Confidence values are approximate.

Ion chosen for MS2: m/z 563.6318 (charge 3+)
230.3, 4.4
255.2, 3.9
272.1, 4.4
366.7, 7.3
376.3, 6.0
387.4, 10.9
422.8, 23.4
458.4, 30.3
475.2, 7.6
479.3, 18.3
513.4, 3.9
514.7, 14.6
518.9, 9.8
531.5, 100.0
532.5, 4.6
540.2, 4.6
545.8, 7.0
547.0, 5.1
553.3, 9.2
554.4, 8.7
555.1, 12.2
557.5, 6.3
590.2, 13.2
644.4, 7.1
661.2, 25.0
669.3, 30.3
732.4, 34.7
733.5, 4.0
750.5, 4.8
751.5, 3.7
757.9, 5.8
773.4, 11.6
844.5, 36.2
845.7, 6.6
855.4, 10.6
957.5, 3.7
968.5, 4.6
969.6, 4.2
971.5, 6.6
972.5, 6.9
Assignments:
m/z 366.7: y6^2
m/z 387.4: b5^2 or y10^3
m/z 422.8: b6^2
m/z 475.2: y3
m/z 479.3: b7^2
m/z 531.5: b3
m/z 532.5: b3 M+1
m/z 590.2: y4
m/z 644.4: b4
m/z 661.2: y5
m/z 732.4: y6
m/z 733.5: y6 M+1
m/z 757.9: b12^2
m/z 773.4: b5
m/z 844.5: b6
m/z 845.7: b6 M+1
m/z 957.5: b7
Assignment: [TMT6plex]-DVSLEAIAADYHR
ID confidence: almost certain
Modifications: a TMT 6/10/11-plex tag on the N-terminus; Precursor mass error: +0.2 ppm; Bonds covered: 9 of 12; Taxon: Paratrimastix pyriformis; Precursor neutral mass: 1687.874 Da

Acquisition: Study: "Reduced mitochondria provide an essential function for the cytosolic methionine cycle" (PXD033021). Sample source (organism): Paratrimastix pyriformis. Experimental condition: material: cells; tmt channels: differential centrifugation subcellular fractions (LOPIT). Peptides were generated by digestion with trypsin. Measured on Orbitrap Fusion (CID). Fragments were measured at unit resolution, so match them within 0.5 m/z.